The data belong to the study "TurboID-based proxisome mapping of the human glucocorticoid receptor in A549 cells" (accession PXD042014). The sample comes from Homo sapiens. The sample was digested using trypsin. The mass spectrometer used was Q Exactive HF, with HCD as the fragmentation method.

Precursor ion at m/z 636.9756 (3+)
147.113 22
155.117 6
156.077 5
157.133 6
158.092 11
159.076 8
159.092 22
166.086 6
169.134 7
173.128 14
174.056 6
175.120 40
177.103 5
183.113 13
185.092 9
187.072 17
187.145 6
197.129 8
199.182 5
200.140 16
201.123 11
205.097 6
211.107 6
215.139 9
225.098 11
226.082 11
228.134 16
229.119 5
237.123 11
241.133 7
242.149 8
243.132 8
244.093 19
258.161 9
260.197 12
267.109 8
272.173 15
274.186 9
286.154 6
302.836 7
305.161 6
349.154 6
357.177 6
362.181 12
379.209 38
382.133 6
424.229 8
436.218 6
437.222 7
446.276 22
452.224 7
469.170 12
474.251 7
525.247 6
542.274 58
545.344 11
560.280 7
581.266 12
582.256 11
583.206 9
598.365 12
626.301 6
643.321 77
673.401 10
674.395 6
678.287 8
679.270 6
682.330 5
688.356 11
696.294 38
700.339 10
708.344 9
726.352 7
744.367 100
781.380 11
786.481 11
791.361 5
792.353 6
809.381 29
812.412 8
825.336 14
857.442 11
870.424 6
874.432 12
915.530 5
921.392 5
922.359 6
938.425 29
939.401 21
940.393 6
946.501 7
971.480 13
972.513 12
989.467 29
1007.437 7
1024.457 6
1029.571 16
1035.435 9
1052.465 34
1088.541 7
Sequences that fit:
  INSHEDLENLTTYGFR (almost certain)
PTMs: none; Theoretical neutral mass: 1907.9014 Da; Precursor mass error: +1.9 ppm; Intensity explained: 57%; Species: Homo sapiens; Observed mass: 1907.905 Da; Order not shown by the fragments: I1-N2, S3-H4, G14-F15
Peaks accounted for:
158.092  y1-NH3
175.120  y1
177.103  int. GF-CO
187.145  int. LT-CO
197.129  int. LT-H2O
200.140  a2
201.123  int. DL-CO
205.097  int. GF
211.107  b2-NH3
215.139  int. LT
225.098  int. SH
226.082  int. EN-H2O
228.134  b2
229.119  int. DL
243.132  int. LE
244.093  int. EN
267.109  int. HE
305.161  y2-NH3
357.177  int. LEN
362.181  y3-NH3
379.209  y3
382.133  int. HED
424.229  a4
452.224  b4
469.170  int. SHED
525.247  y4-NH3
542.274  y4
581.266  b5
626.301  y5-NH3
643.321  y5
678.287  b6-H2O
679.270  b6-NH3
696.294  b6
726.352  y6-H2O
744.367  y6
781.380  a7
791.361  b7-H2O
792.353  b7-NH3
809.381  b7
857.442  y7
921.392  b8-NH3
938.425  b8
1035.435  b9-NH3
1052.465  b9